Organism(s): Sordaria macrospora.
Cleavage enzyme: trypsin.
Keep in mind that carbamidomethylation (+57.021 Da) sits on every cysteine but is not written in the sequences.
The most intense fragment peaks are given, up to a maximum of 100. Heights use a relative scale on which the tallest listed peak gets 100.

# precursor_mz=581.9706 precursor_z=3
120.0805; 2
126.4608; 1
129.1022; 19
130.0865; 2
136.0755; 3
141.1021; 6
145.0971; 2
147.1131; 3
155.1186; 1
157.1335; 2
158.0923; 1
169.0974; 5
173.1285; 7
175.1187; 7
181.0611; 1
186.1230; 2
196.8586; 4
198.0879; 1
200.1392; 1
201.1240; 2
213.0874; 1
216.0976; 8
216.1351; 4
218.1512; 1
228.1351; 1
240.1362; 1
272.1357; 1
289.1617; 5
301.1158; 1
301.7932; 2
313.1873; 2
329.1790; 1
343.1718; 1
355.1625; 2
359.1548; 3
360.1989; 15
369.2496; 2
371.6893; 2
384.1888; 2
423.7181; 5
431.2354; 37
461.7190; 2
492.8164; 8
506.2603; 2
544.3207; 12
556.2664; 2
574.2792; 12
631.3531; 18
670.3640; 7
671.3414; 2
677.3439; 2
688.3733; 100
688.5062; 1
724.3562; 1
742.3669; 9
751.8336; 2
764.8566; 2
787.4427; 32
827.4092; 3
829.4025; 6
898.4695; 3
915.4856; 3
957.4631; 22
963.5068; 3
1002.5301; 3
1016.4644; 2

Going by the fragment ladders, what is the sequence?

Precursor m/z = 581.9706, charge = 3+, neutral mass = 1742.890 Da.

Series: y; read from: C-terminus; start: water plus a proton (19.018):
y1 175.1187: +156.1009 = R
y ion 289.1617: +114.0430 = tentatively N, or G + G
y ion 360.1989: +71.0372 = A
y ion 431.2354: +71.0365 = A
y ion 544.3207: +113.0853 = L/I
y ion 631.3531: +87.0324 = S
y ion 688.3733: +57.0202 = G
y ion 787.4427: +99.0694 = V
y ion 1002.5301: +215.0874 = a gap that could be N + T, or Q + S
Beyond the last y ion, up to the whole peptide (MH+): 741.37 = a gap, not read here

We read the b series from the N-terminus, starting from a proton (1.007):
b2 216.1351: +215.1278 = a gap that could be K + S
b ion 574.2792: +358.1441 = a gap, not read here
b ion 671.3414: +97.0622 = P
b ion 742.3669: +71.0255 = A
b ion 829.4025: +87.0356 = S
b ion 957.4631: +128.0606 = Q

These singly charged ions give only part of the sequence: {215.1278}{358.1441}PASQVGSLAA{114.0430}R. Any L could be I.

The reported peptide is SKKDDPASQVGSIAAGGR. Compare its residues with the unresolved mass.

The gap of 215.1278 is SK, calculated 215.127.
The gap of 358.1441 is KDD, calculated 358.149.
The gap of 114.0430 is GG, calculated 114.043.
The whole peptide comes to 1742.891 Da, against 1742.890 measured.

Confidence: 0.98
Labelled peaks: y1 175.12; y3 289.16; y4 360.20; y5 431.24; y6 544.32; y7 631.35; y8 688.37; y9 787.44; y11 1002.53; b2 216.14; b5 574.28; b6 671.34; b7 742.37; b7^2 371.69; b8 829.40; b9 957.46; y1-17 158.09; y3-17 272.14; y4-17 343.17; y8-18 670.36; y10-17 898.47; b5-18 556.27; b7-18 724.36; internal-PA-28 141.10; internal-PA 169.10; internal-SI-28 173.13; internal-SQ-18 198.09; internal-QV-28 200.14; internal-SI 201.12; internal-DP 213.09; internal-SQ 216.10; internal-QV 228.14; internal-IAAG 313.19; internal-GSIA 329.18; internal-KDD 359.15; internal-PASQ 384.19